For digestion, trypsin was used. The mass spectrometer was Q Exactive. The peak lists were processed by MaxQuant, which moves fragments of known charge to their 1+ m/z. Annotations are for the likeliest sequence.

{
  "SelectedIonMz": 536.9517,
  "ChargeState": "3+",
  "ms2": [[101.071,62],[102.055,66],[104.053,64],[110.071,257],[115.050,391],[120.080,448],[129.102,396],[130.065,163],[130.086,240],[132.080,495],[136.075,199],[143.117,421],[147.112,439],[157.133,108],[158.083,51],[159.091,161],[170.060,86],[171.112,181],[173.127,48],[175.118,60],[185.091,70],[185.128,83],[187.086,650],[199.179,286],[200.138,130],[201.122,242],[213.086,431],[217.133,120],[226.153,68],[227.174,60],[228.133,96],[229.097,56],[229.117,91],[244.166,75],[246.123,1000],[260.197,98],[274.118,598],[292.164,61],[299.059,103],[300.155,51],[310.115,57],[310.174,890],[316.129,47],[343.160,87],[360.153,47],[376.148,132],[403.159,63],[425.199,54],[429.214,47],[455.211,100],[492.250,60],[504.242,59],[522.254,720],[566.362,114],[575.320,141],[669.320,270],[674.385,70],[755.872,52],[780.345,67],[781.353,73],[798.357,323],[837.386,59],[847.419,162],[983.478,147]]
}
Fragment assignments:
ion	m/z
y1	147.112
y2	260.197
y5	575.320
y6	674.385
y9	983.478
y9²⁺	492.250
b2	171.112
y1-H2O	129.102
y1-NH3	130.086
a2	143.117
imm(M)	104.053
imm(H)	110.071
Candidate: VADINIGHDVPSMLK
Confidence in the match: 0.90
Alternatives: -
Formula: C70H117N19O22S; Monoisotopic mass: 1607.8341 Da; Explained intensity: 20%; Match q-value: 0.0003; Precursor neutral mass: 1607.833 Da; Residues the ladder does not order: V1-A2, D3-I6, G7-D9, P11-M13